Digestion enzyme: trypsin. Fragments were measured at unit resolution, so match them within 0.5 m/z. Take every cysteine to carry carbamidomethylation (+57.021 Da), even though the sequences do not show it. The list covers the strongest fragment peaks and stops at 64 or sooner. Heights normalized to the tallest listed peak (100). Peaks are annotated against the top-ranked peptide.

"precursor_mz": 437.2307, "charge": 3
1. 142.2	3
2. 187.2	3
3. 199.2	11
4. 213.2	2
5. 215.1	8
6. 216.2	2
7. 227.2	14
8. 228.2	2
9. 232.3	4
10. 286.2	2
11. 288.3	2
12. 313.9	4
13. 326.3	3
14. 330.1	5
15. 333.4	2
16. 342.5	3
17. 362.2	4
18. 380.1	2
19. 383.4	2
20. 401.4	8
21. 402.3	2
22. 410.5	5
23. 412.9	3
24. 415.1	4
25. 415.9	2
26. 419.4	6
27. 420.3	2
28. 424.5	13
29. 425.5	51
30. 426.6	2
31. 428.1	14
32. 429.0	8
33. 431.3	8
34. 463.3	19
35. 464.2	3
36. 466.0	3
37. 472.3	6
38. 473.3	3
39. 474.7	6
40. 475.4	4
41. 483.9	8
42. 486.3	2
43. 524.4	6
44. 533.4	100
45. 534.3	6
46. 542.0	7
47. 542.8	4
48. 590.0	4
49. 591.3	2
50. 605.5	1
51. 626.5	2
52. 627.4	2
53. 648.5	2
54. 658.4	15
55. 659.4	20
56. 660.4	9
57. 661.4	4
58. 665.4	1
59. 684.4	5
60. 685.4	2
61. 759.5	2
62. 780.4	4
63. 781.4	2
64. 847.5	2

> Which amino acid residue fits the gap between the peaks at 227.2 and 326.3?
The difference is 99.1, which corresponds to valine (V), residue mass 99.1.

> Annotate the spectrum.
362.2	y3+ +TNK
463.3	y4+ +T
313.9	y5++ +Y
227.2	b2+ +LI
326.3	b3+ +V
627.4	b5+ +WD
684.4	b6+ +G
424.5	b7++ +Y
483.9	y8-H2O++
533.4	y9-H2O++
199.2	a2+
431.3	parent-H2O+++
464.2	y4+ isotope
685.4	b6+ isotope

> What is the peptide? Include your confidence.
1. LIVWDGYTTNK, almost certain

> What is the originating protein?
Guanine nucleotide-binding protein subunit beta (CGI_10019080, K1PWZ3), residues 80 to 90.

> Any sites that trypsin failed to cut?
None were missed.